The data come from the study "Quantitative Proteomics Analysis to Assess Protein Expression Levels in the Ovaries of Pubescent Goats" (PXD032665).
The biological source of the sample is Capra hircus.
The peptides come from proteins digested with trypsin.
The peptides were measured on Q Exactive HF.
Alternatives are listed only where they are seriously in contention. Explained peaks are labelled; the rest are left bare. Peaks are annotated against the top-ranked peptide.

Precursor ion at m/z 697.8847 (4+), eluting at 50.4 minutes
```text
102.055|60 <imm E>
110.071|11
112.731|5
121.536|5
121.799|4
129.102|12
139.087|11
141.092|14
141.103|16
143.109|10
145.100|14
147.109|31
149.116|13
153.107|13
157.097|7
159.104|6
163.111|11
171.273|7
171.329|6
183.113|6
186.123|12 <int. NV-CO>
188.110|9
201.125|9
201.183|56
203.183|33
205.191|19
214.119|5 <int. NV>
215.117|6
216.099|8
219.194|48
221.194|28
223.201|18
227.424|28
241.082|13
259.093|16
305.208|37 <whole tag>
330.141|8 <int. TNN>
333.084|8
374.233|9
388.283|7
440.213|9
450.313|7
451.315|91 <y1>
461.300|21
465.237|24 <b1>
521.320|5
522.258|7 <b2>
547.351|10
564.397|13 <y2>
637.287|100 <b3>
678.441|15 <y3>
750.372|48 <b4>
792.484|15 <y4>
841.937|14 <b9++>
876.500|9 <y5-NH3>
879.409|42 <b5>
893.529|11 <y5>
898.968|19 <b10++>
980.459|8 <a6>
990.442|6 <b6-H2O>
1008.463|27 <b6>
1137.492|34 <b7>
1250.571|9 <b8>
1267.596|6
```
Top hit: (itraq8)-C(cam)GDLEEELK(itraq8)NVTNNLK(itraq8)
Posterior probability: 0.99
Modified residues: an iTRAQ 8-plex tag on the N-terminus, carbamidomethylation on C1, an iTRAQ 8-plex tag on K9 and an iTRAQ 8-plex tag on K16 | Molecular formula: C98[13C]21H202N31[15N]3O39S | Precursor mass error: -3.9 ppm | Matched intensity: 52% | Observed mass: 2787.510 Da | Stretches of unproven order: none